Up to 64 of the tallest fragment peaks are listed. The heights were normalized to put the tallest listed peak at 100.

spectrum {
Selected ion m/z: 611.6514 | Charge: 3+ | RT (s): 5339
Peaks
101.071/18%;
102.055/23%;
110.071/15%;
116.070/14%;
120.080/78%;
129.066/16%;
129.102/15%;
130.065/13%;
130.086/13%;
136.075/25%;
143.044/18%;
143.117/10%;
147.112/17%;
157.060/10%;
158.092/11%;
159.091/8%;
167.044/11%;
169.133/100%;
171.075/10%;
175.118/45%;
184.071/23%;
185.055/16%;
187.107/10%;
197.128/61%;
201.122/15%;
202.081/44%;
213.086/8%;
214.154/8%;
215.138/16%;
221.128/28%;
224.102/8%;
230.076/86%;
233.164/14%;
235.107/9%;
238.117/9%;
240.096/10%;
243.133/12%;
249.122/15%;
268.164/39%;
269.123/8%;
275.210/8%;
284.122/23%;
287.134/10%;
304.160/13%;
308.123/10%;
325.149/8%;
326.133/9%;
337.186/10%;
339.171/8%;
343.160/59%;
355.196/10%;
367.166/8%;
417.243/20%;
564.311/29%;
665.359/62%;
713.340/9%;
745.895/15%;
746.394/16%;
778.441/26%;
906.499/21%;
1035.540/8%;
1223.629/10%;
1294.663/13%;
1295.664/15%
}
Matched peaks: y1 175.118, y2 304.160, y3 417.243, y4 564.311, y5 665.359, y6 778.441, y7 906.499, y8 1035.540, y10 1223.629, y11 1294.663, y13++ 745.895, b2 230.076, b3 343.160, y1-NH3 158.092, y2-NH3 287.134, b3-H2O 325.149, b3-NH3 326.133, a2 202.081, int(PV-CO) 169.133, int(PV) 197.128, int(IT) 215.138, int(TF-CO) 221.128, int(LE) 243.133, int(TF) 249.122, int(PVA) 268.164, int(PVAS) 355.196, immonium Q 101.071, immonium E 102.055, immonium F 120.080, y13++ isotope 746.394, y11 isotope 1295.664
Proposed peptides:
1. NDIPVASTEQITFLER, 99%
Theoretical neutral mass: 1831.9316 Da
Error: +0.4 ppm
Species: Brugia malayi
Neutral mass: 1831.932 Da
Order not fixed by the main ion series: N1-D2, P4-V5, S7-T8

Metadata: Sample origin: Brugia malayi. Recorded for this sample: material: microfilariae; time: microfilariae; treatment: PNGase F deglycosylation in 18O water; extract: total tryptic peptides (no enrichment). Protein cleavage by trypsin. Acquisition: HCD on Q Exactive.